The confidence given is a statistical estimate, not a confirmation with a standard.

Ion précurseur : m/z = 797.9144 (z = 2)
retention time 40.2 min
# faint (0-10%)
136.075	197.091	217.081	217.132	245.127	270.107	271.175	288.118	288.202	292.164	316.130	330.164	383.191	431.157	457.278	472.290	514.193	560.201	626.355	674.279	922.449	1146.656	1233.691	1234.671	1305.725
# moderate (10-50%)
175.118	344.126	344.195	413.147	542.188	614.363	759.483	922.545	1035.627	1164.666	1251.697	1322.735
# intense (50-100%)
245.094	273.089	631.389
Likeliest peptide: (+26)-DMASELYKPFVIR
Certainty: fairly confident, 85%
Lower-ranked matches: none
Mods: an acetaldehyde adduct on the N-terminus; Calculated monoisotopic mass: 1593.8225 Da; Precursor error: -5.2 ppm; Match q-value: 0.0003; Protein match: DNA-directed RNA polymerase subunit beta' (rpoC, A5FIJ4); Residues: 392-404; Organism: Flavobacterium johnsoniae; Precursor neutral mass: 1593.814 Da; Order not shown by the fragments: D1-M2, P9-V11
Peak assignments: 136.075 (imm(Y)); 175.118 (y1); 217.081 (internal-SE); 217.132 (internal-PF-CO); 245.094 (a2); 245.127 (internal-PF); 270.107 (internal-ASE-H2O); 271.175 (y2-NH3); 273.089 (b2); 288.118 (internal-ASE); 288.202 (y2); 292.164 (internal-YK); 316.130 (a3); 330.164 (internal-SEL); 344.126 (b3); 344.195 (internal-PFV); 413.147 (b4-H2O); 431.157 (b4); 457.278 (internal-PFVI); 472.290 (internal-KPFV); 542.188 (b5-H2O); 560.201 (b5); 614.363 (y5-NH3); 626.355 (y10^2+); 631.389 (y5); 759.483 (y6); 922.545 (y7); 1035.627 (y8); 1146.656 (y9-H2O); 1164.666 (y9); 1233.691 (y10-H2O); 1234.671 (y10-NH3); 1251.697 (y10); 1305.725 (y11-NH3); 1322.735 (y11)

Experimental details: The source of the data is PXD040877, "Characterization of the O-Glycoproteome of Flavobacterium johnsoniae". The sample was taken from Flavobacterium johnsoniae UW101. The sample: strain: UW101; material: soluble fraction; extract: SDS-PAGE gel bands, trypsin digest. Digest: trypsin. Acquisition instrument: Orbitrap Fusion Lumos.